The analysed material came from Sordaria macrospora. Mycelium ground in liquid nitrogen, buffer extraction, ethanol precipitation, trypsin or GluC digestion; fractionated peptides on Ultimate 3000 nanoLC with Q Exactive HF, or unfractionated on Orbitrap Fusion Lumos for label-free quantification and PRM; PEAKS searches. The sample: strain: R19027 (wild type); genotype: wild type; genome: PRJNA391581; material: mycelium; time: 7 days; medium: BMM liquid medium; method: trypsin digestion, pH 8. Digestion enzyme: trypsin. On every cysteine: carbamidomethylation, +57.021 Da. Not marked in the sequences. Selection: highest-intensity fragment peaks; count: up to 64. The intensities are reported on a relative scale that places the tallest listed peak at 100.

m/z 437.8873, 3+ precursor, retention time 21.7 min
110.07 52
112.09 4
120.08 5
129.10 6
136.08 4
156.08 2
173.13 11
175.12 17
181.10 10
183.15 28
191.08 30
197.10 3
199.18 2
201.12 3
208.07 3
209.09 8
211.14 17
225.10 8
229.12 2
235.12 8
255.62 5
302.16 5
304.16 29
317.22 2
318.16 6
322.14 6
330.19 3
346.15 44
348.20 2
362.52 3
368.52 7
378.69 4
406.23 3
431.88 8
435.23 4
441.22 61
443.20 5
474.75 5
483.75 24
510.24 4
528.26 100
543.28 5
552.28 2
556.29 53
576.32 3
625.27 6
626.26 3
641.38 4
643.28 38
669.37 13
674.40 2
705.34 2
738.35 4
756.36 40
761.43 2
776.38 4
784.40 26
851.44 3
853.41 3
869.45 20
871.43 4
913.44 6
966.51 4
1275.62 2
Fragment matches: 110.07 (immonium H), 112.09 (immonium R-NH3), 175.12 (y1), 181.10 (a2), 183.15 (PL-CO internal), 191.08 (b2-H2O), 197.10 (SH-CO internal), 209.09 (b2), 211.14 (PL internal), 225.10 (SH internal), 229.12 (LD internal), 235.12 (PH internal), 255.62 (y4-H2O++), 304.16 (y2), 318.16 (a3), 322.14 (y5++), 346.15 (b3), 348.20 (HPL internal), 368.52 (y9+++), 378.69 (y6++), 431.88 (p-H2O+++), 435.23 (y7++), 441.22 (y3), 443.20 (b4), 474.75 (y8-H2O++), 483.75 (y8++), 510.24 (y4-H2O), 543.28 (y9-H2O++), 552.28 (y9++), 556.29 (b5), 625.27 (y5-H2O), 626.26 (y5-NH3), 641.38 (a6), 643.28 (y5), 669.37 (b6), 738.35 (y6-H2O), 756.36 (y6), 784.40 (b7), 851.44 (y7-H2O), 869.45 (y7), 871.43 (b8), 966.51 (y8)
Rank 1: [-17.0265]-QPHPLLDSHER
Probability: 0.99
Formula: C57H86N18O18
Calculated monoisotopic mass: 1310.6367 Da
Error: +2.5 ppm
Explained intensity: 78%
Backbone bonds with an ion: 9 of 10
Precursor neutral mass: 1310.640 Da
Another precursor seems to contribute: TVVVHAGTDDLGK/3 at m/z 437.90, with 201.12 (b2), 317.22 (y3), 705.34 (y7), 776.38 (y8), 913.44 (y9)